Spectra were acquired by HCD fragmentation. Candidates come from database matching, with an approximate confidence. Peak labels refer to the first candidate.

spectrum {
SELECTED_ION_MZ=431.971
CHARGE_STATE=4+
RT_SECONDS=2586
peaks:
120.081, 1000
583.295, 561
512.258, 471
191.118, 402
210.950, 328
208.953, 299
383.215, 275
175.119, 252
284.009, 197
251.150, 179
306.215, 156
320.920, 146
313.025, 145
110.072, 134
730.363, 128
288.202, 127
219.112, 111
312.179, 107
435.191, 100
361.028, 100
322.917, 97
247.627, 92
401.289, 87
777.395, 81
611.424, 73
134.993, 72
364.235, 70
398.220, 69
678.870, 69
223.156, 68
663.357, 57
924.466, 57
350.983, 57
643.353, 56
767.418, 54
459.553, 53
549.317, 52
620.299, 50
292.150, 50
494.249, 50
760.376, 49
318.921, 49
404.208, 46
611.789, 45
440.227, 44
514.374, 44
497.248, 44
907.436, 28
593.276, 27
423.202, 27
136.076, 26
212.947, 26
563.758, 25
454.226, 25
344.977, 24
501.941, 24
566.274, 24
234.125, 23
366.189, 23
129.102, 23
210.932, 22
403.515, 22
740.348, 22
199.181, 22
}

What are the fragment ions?
175.119: y1, 312.179: y2, 383.215: y3, 512.258: y4, 583.295: y5, 292.150: y5^2, 730.363: y6, 219.112: b2, 767.418: b7, 366.189: y3-NH3, 494.249: y4-H2O, 247.627: y4-H2O^2, 563.758: y10-NH3^2, 620.299: y11-NH3^2, 191.118: a2, 223.156: LH-CO internal, 251.150: LH internal, 364.235: LHL internal, 398.220: FLH internal, 110.072: imm(H), 120.081: imm(F)

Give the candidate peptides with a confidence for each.
AFLHLGQNNFAEAHR
Est. probability: 0.99

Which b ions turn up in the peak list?
b2 and b7.

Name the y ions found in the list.
y1, y2, y3, y4, y5 and y6.

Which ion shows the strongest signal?
The peak at m/z 120.081 is the ion imm(F), which here means the immonium ion of phenylalanine.

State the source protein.
Trafficking protein particle complex subunit 12 (TRAPPC12, Q8WVT3), residues 627 to 641.